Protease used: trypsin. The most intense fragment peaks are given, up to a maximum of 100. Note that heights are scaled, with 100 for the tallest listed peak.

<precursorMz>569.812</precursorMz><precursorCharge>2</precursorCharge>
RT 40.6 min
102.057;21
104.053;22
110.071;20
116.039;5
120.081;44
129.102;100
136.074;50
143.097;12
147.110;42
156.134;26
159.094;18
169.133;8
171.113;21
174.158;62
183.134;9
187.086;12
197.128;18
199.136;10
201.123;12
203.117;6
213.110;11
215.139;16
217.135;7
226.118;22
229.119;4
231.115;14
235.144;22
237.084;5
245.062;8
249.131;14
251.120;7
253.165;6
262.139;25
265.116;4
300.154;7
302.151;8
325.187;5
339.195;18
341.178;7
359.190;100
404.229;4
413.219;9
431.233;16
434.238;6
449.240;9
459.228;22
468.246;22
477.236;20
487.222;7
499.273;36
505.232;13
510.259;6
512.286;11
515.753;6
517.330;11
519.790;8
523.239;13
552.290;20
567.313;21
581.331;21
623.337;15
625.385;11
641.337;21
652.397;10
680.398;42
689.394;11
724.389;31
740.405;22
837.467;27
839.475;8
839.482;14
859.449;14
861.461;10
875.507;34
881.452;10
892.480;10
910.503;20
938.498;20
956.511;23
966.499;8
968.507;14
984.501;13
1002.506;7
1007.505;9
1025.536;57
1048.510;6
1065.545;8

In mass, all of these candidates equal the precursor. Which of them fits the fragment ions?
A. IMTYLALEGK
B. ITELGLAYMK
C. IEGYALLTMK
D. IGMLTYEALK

IGMLTYEALK, listed as D. Tally of matched b and y ions: 2 for A, 4 for B, 5 for C and 8 for D.

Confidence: firm
Identified fragments: imm M = 104.053; y1-H2O = 129.102; imm Y = 136.074; y1 = 147.110; b2 = 171.113; b3 = 302.151; y5 = 623.337; y6 = 724.389; y7 = 837.467; y8 = 968.507; y9-H2O = 1007.505; y9 = 1025.536